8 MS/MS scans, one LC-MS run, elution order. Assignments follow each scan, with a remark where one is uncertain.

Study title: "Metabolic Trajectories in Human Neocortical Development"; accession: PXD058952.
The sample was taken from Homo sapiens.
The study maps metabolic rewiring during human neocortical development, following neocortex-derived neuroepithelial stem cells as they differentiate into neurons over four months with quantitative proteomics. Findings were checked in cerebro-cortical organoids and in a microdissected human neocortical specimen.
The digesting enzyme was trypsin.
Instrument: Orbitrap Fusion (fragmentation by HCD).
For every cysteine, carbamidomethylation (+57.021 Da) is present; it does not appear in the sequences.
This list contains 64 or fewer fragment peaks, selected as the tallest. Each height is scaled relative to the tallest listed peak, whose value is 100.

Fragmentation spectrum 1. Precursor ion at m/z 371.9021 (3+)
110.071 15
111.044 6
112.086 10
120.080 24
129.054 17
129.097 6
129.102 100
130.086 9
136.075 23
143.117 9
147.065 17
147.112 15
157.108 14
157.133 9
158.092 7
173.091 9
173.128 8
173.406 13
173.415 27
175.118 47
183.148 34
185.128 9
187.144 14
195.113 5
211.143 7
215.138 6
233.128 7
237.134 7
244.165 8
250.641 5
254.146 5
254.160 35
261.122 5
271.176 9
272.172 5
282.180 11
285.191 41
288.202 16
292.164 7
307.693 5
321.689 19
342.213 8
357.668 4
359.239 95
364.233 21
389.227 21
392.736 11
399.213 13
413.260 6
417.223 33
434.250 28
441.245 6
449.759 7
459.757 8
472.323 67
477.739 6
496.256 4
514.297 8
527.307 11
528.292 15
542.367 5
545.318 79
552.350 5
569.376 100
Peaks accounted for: 175.12 [y1], 288.20 [y2], 359.24 [y3], 472.32 [y4], 569.38 [y5], 285.19 [y5^2], 254.16 [b2], 417.22 [b3], 545.32 [b4], 321.69 [b5^2], 157.11 [y1-18], 158.09 [y1-17], 271.18 [y2-17], 342.21 [y3-17], 552.35 [y5-17], 237.13 [b2-17], 399.21 [b3-18], 527.31 [b4-18], 528.29 [b4-17], 389.23 [a3], 157.13 [internal-IA-28], 183.15 [internal-PI-28], 185.13 [internal-IA], 211.14 [internal-PI], 233.13 [internal-PY-28], 261.12 [internal-PY], 282.18 [internal-PIA], 292.16 [internal-YK], 112.09 [immonium R-17], 136.08 [immonium Y]
Call: RPYKPIALR
Probability: 0.99
Other possibilities: n/a

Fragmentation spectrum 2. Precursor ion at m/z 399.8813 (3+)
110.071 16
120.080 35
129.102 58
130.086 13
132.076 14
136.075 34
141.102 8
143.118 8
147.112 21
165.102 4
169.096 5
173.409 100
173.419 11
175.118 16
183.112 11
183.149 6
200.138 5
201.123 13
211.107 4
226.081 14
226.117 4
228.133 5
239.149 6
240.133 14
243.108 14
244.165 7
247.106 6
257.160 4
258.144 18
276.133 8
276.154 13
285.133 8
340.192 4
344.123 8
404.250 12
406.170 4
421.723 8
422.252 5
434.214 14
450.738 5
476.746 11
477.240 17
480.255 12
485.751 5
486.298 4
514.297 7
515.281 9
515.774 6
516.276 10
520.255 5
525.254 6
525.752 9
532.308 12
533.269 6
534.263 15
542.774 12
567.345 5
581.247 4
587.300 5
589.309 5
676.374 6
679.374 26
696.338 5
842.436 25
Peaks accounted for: 147.11 [y1], 276.15 [y2], 404.25 [y3], 532.31 [y4], 679.37 [y5], 340.19 [y5^2], 842.44 [y6], 421.72 [y6^2], 485.75 [y7^2], 542.77 [y8^2], 228.13 [b2], 129.10 [y1-18], 130.09 [y1-17], 258.14 [y2-18], 514.30 [y4-18], 515.28 [y4-17], 476.75 [y7-18^2], 477.24 [y7-17^2], 534.26 [y8-17^2], 211.11 [b2-17], 200.14 [a2], 406.17 [internal-NQY], 533.27 [internal-FQKE], 120.08 [immonium F], 136.08 [immonium Y]
Call: LNQYFQKEK
Probability: 0.99
Other possibilities: n/a

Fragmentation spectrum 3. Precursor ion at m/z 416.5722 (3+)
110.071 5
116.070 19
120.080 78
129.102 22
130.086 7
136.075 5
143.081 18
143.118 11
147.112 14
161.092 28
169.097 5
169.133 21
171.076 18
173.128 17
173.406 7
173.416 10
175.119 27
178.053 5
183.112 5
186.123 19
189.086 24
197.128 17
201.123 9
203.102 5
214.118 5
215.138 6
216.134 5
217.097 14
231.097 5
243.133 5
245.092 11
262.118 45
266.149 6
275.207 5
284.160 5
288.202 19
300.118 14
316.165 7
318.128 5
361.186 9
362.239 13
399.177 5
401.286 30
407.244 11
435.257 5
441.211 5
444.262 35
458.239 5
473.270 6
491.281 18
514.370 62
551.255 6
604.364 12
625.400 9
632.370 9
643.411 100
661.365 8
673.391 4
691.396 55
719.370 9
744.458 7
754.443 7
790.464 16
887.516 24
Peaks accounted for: 147.11 [y1], 275.21 [y2], 362.24 [y3], 491.28 [y4], 604.36 [y5], 691.40 [y6], 790.46 [y7], 887.52 [y8], 444.26 [y8^2], 262.12 [b2], 361.19 [b3], 458.24 [b4], 129.10 [y1-18], 130.09 [y1-17], 473.27 [y4-18], 673.39 [y6-18], 435.26 [y8-18^2], 245.09 [b2-17], 441.21 [b4-17], 266.15 [internal-PVS-18], 284.16 [internal-PVS], 120.08 [immonium F]
Call: FNVPVSLESKK
Probability: 0.99
Other possibilities: n/a

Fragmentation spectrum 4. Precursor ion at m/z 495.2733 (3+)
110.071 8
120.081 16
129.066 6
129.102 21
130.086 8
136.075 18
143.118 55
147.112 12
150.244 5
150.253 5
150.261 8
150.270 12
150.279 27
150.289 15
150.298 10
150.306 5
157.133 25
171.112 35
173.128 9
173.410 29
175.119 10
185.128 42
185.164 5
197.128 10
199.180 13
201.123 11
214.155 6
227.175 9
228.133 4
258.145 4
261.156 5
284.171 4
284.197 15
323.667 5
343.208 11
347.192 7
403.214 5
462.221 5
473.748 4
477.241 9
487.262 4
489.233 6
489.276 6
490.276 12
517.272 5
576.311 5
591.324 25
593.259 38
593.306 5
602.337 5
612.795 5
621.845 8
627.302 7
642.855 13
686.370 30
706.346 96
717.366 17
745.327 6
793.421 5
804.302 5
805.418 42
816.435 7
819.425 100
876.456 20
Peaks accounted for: 175.12 [y1], 343.21 [y3], 805.42 [b9], 717.37 [b8-17], 489.28 [precursor-18^3]
Call: QPPAATAPAPAAPAPR
Probability: 0.45
Other possibilities: n/a

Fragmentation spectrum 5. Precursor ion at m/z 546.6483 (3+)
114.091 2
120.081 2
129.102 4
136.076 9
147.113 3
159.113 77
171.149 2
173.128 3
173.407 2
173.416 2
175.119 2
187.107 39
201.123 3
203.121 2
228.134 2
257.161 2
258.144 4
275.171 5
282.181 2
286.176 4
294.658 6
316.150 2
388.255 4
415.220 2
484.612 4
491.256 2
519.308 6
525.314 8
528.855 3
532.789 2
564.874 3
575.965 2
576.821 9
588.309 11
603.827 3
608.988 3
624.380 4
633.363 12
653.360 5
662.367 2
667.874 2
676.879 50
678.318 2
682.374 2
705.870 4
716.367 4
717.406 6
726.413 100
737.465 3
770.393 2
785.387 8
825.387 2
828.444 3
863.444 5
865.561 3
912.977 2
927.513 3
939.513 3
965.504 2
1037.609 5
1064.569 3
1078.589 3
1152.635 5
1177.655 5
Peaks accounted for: 147.11 [y1], 275.17 [y2], 388.26 [y3], 525.31 [y4], 624.38 [y5], 737.47 [y6], 865.56 [y7], 1037.61 [y9], 519.31 [y9^2], 1152.64 [y10], 576.82 [y10^2], 633.36 [y11^2], 676.88 [y12^2], 726.41 [y13^2], 484.61 [y13^3], 187.11 [b2], 286.18 [b3], 129.10 [y1-18], 257.16 [y2-18], 258.14 [y2-17], 667.87 [y12-18^2], 717.41 [y13-18^2], 159.11 [a2], 173.13 [internal-SL-28], 201.12 [internal-SL], 316.15 [internal-SLD], 415.22 [internal-VSLD]
Call: SVVSLDGDKLVHIQK
Probability: 0.99
Other possibilities: n/a

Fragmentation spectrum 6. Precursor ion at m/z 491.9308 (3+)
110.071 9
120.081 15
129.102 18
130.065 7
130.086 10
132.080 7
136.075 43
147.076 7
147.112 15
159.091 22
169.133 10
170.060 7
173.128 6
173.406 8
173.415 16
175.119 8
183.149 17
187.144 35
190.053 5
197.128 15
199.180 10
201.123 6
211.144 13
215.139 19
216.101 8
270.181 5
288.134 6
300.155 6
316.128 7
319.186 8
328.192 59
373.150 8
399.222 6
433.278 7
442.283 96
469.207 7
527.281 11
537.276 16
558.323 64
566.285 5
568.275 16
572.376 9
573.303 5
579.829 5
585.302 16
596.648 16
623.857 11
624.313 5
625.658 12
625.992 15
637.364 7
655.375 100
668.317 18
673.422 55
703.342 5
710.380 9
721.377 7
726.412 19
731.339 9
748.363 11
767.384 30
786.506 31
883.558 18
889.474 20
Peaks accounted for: 147.11 [y1], 558.32 [y5], 655.38 [y6], 328.19 [y6^2], 726.41 [y7], 889.47 [y8], 579.83 [y11^2], 316.13 [b2], 373.15 [b3], 585.30 [b5], 748.36 [b6], 129.10 [y1-18], 130.09 [y1-17], 637.36 [y6-18], 319.19 [y6-18^2], 288.13 [a2], 270.18 [internal-GLV], 300.16 [internal-EGL], 399.22 [internal-EGLV], 136.08 [immonium Y], 159.09 [immonium W]
Call: WEGLVYAPPGKEK
Probability: 0.99
Other possibilities: n/a

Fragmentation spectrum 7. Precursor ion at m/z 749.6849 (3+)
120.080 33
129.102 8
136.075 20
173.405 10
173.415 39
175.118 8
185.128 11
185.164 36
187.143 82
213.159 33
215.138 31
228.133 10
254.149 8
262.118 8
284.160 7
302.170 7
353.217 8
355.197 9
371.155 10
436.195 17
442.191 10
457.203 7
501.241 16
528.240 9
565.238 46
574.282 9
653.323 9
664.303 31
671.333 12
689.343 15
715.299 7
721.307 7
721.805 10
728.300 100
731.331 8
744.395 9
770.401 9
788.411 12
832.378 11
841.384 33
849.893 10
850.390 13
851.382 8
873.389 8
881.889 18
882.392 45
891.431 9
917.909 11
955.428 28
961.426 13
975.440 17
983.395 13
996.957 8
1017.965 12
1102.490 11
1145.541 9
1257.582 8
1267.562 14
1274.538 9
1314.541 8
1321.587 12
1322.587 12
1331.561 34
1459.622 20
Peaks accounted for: 175.12 [y1], 436.20 [y3], 565.24 [y4], 728.30 [y5], 841.38 [y6], 955.43 [y7], 1102.49 [y8], 1274.54 [y10], 1331.56 [y11], 1459.62 [y12], 215.14 [b2], 302.17 [b3], 689.34 [b7], 788.41 [b8], 1145.54 [b12], 501.24 [y4-64], 664.30 [y5-64], 891.43 [y7-64], 1267.56 [y11-64], 1314.54 [y11-17], 721.31 [y12-18^2], 721.81 [y12-17^2], 284.16 [b3-18], 355.20 [b4-18], 671.33 [b7-18], 770.40 [b8-18], 187.14 [a2], 228.13 [internal-QV], 262.12 [internal-FN], 120.08 [immonium F], 136.08 [immonium Y]
Call: TISASTQVQGGDFNLYENM[Oxidation]R
Probability: 0.99
Other possibilities: n/a

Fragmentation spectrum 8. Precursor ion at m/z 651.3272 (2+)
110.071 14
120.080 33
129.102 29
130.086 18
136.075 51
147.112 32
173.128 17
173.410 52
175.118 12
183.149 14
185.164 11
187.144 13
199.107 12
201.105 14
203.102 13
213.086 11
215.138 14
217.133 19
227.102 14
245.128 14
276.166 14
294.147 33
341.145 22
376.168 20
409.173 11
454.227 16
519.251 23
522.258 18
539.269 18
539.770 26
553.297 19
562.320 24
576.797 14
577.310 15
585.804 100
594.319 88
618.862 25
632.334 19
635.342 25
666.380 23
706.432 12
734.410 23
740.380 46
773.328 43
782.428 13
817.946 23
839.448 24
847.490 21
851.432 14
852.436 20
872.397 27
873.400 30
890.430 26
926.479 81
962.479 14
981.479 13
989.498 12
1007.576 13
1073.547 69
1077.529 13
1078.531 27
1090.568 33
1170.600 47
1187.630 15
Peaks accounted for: 147.11 [y1], 740.38 [y6], 839.45 [y7], 926.48 [y8], 1073.55 [y9], 1170.60 [y10], 585.80 [y10^2], 376.17 [b3], 129.10 [y1-18], 130.09 [y1-17], 576.80 [y10-18^2], 201.11 [a2], 120.08 [immonium F], 136.08 [immonium Y]
Call: MPFSVYSTLEK
Probability: 0.99
Other possibilities: n/a
Likely co-fragmented peptide: IPDQLVILDM[Oxidation]K, charge 2, m/z 650.86; its peaks: 294.15 [y2], 409.17 [y3], 454.23 [b4], 522.26 [y4], 635.34 [y5], 666.38 [b6], 734.41 [y6], 847.49 [y7], 1007.58 [b9], 1187.63 [y10]